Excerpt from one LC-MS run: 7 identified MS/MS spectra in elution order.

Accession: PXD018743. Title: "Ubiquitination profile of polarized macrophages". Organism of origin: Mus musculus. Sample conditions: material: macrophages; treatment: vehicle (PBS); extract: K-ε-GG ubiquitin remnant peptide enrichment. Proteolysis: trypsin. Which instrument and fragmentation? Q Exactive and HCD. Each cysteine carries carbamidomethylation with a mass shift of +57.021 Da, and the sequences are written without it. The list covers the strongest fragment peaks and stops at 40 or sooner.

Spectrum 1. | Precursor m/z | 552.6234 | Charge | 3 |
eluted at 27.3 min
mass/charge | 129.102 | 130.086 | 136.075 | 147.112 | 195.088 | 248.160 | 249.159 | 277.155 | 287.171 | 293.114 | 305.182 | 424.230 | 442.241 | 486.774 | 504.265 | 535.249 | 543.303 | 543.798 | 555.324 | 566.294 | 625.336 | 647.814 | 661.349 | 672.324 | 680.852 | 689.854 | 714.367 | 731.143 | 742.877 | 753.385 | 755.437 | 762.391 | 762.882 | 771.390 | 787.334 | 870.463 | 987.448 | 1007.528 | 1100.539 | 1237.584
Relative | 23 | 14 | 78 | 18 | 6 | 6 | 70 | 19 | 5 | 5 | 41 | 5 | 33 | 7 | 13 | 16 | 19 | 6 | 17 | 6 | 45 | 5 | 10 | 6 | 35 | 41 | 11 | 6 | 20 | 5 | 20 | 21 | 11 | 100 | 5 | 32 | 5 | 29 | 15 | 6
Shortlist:
* IYEK(gg)HDSLLHGTK selected as M+1 (almost certain)
Elemental formula: C73H115N21O23; Monoisotopic mass: 1653.8475 Da
Fragment assignments: 129.102 y1-H2O | 130.086 y1-NH3 | 136.075 Y immonium | 147.112 y1 | 195.088 internal HG | 248.160 y2 | 249.159 a2 | 277.155 b2 | 287.171 y3-H2O | 293.114 internal YE | 305.182 y3 | 424.230 y4-H2O | 442.241 y4 | 504.265 y9^2 | 535.249 internal YEK(gg) | 555.324 y5 | 625.336 y10^2 | 680.852 y11-H2O^2 | 689.854 y11^2 | 755.437 y7 | 762.391 y12-H2O^2 | 762.882 y12-NH3^2 | 771.390 y12^2 | 870.463 y8 | 987.448 b7 | 1007.528 y9 | 1100.539 b8

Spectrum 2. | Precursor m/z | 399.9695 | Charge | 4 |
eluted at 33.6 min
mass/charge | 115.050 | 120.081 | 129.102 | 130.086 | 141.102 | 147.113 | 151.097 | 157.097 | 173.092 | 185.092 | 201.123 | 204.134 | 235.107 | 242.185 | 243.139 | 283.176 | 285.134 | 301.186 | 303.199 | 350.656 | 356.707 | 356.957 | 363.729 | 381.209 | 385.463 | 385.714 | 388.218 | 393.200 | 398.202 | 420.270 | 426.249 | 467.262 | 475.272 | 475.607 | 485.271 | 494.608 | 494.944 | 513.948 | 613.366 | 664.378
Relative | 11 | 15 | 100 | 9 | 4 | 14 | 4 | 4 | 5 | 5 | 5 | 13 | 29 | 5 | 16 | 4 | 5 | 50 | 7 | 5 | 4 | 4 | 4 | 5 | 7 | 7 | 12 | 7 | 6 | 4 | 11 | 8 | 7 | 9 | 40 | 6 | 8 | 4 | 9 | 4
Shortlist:
* DFHK(gg)DILKPSPGK selected as M+1 (almost certain)
Elemental formula: C72H114N20O21; Monoisotopic mass: 1594.8467 Da
Fragment assignments: 120.081 F immonium | 129.102 y1-H2O | 130.086 y1-NH3 | 147.113 y1 | 151.097 y3^2 | 157.097 internal PS-CO | 185.092 internal PS | 204.134 y2 | 235.107 a2 | 242.185 internal LK | 243.139 y5^2 | 283.176 y3-H2O | 285.134 internal FH | 301.186 y3 | 363.729 y7^2 | 388.218 y4 | 420.270 y8^2 | 467.262 y5-H2O | 485.271 y5 | 613.366 y6

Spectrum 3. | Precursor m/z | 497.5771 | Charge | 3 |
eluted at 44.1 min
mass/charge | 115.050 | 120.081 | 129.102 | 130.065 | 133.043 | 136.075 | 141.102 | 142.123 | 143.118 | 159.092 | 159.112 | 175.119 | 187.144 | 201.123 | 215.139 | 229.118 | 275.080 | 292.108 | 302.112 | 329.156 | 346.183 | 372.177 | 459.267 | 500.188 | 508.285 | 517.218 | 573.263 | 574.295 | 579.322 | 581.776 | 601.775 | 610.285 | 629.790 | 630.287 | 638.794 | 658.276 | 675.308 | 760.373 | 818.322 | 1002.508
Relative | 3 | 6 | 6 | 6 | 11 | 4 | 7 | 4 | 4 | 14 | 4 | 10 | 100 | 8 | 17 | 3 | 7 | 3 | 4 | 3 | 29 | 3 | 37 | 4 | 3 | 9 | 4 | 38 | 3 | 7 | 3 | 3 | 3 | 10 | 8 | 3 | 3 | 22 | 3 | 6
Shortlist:
* TICNK(gg)WDLGNR (almost certain)
Elemental formula: C62H99N21O20S; Monoisotopic mass: 1489.7096 Da
Fragment assignments: 133.043 C(cam) immonium | 159.092 W immonium | 175.119 y1 | 187.144 a2 | 201.123 internal DL-CO | 215.139 b2 | 229.118 internal DL | 275.080 internal CN | 302.112 internal WD | 329.156 y3-NH3 | 346.183 y3 | 372.177 y6-NH3^2 | 459.267 y4 | 517.218 internal CNK(gg) | 574.295 y5 | 629.790 y9-H2O^2 | 630.287 y9-NH3^2 | 638.794 y9^2 | 760.373 y6 | 1002.508 y7

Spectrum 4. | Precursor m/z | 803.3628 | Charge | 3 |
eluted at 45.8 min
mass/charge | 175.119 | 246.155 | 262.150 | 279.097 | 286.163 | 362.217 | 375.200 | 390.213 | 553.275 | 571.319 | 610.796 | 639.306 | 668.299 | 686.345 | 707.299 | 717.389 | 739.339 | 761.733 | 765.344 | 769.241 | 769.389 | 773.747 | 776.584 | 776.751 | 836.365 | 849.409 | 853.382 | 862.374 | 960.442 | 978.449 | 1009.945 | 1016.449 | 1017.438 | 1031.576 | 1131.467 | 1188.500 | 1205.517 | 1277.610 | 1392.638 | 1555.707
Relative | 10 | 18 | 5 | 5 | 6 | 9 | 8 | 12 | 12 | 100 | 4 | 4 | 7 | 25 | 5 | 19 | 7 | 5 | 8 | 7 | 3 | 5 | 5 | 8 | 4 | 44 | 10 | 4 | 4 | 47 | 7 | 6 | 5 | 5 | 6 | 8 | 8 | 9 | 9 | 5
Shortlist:
* K(gg)FYDANYDGK(gg)EYDPVEAR (highly likely)
Elemental formula: C106H150N28O37; Monoisotopic mass: 2407.0717 Da
Fragment assignments: 175.119 y1 | 246.155 y2 | 279.097 internal YD | 286.163 y5^2 | 362.217 a2 | 375.200 y3 | 390.213 b2 | 553.275 b3 | 571.319 y5 | 610.796 y9^2 | 639.306 y10^2 | 668.299 b4 | 686.345 y6 | 707.299 b10-NH3^2 | 739.339 b5 | 836.365 b6-NH3 | 849.409 y7 | 853.382 b6 | 862.374 y14-NH3^2 | 960.442 y8-H2O | 978.449 y8 | 1009.945 y16^2 | 1016.449 b7 | 1017.438 b15^2 | 1131.467 b8 | 1188.500 b9 | 1277.610 y10 | 1392.638 y11 | 1555.707 y12

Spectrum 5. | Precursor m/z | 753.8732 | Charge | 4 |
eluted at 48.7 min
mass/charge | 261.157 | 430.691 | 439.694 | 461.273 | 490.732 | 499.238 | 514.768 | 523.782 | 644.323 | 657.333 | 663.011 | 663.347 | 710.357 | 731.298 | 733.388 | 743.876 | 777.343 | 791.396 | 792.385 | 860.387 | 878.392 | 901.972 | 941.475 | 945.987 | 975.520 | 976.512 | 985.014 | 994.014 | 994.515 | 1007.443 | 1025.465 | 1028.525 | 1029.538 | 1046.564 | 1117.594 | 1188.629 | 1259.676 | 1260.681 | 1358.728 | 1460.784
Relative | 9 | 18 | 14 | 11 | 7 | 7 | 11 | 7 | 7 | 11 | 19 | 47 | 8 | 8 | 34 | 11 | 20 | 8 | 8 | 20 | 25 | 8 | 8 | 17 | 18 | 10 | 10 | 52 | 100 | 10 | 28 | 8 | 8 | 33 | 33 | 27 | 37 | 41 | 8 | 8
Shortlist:
* SM(ox)KEEGVTFPSAGSQTVAAAAK(gg)NGTSLNK selected as M+1 (highly likely)
Elemental formula: C125H207N37O47S; Monoisotopic mass: 3010.4666 Da
Fragment assignments: 261.157 y2 | 430.691 b8-H2O^2 | 439.694 b8^2 | 461.273 y4 | 514.768 y9-H2O^2 | 523.782 y9^2 | 663.011 y20^3 | 663.347 y20^3 iso1 | 733.388 y7 | 777.343 b7 | 860.387 b8-H2O | 878.392 b8 | 901.972 y18^2 | 975.520 y8 | 985.014 y20-H2O^2 | 994.014 y20^2 | 994.515 y20^2 iso1 | 1007.443 b9-H2O | 1025.465 b9 | 1029.538 y9-NH3 | 1046.564 y9 | 1117.594 y10 | 1188.629 y11 | 1259.676 y12 | 1260.681 y12 iso1 | 1358.728 y13

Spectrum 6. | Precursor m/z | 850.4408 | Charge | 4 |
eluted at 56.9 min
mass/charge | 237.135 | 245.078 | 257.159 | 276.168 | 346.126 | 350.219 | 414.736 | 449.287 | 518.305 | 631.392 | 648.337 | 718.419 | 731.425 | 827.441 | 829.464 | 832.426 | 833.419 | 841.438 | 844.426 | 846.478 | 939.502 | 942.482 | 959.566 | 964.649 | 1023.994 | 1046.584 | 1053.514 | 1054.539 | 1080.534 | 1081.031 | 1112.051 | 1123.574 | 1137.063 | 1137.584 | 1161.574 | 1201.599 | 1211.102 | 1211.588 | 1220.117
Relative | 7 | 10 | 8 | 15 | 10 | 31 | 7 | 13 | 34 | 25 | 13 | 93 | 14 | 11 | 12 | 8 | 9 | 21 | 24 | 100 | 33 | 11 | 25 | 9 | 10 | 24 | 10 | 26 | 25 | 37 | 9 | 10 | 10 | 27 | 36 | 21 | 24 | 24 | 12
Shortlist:
* LVHVLNM(ox)VTGTVHTYPVTEDESLQSLK(gg)TR selected as M+1 (highly likely)
Elemental formula: C147H241N41O49S; Monoisotopic mass: 3396.7348 Da
Fragment assignments: 237.135 internal VH | 245.078 internal ED | 276.168 y2 | 346.126 internal TED | 350.219 b3 | 414.736 y6-H2O^2 | 449.287 b4 | 518.305 y3 | 631.392 y4 | 718.419 y5 | 829.464 y6-NH3 | 832.426 b15-H2O^2 | 841.438 b15^2 | 846.478 y6 | 939.502 b17^2 | 959.566 y7 | 1046.584 y8 | 1054.539 b19^2 | 1112.051 b20^2 | 1211.102 b22-H2O^2 | 1211.588 b22-NH3^2 | 1220.117 b22^2

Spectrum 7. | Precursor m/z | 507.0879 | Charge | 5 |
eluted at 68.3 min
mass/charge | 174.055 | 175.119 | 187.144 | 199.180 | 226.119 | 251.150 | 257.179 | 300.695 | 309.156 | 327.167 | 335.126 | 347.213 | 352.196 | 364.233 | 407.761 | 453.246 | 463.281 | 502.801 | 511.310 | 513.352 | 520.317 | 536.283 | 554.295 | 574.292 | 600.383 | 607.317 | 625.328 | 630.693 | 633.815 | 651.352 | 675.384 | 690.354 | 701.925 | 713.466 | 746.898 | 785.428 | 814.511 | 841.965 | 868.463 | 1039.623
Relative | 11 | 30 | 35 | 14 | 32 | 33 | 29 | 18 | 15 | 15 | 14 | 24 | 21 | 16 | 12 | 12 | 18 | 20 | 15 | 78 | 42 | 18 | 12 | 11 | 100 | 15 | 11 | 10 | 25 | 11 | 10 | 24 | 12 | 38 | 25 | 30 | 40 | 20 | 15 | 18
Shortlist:
* TLHTTASNW(kyn)LHLIPQTLSPLKR (highly likely)
Elemental formula: C114H187N33O32; Monoisotopic mass: 2530.4020 Da
Fragment assignments: 175.119 y1 | 187.144 a2 | 226.119 internal PQ | 251.150 internal LH | 257.179 y4^2 | 300.695 y5^2 | 309.156 internal PQT-H2O | 327.167 internal PQT | 347.213 y9^3 | 352.196 b3 | 364.233 internal LHL | 407.761 y7^2 | 453.246 b4 | 463.281 y8-NH3^2 | 511.310 y9-H2O^2 | 513.352 y4 | 520.317 y9^2 | 536.283 b5-H2O | 554.295 b5 | 600.383 y5 | 607.317 b6-H2O | 625.328 b6 | 633.815 b11^2 | 690.354 b12^2 | 701.925 y12^2 | 713.466 y6 | 746.898 b13^2 | 814.511 y7 | 1039.623 y9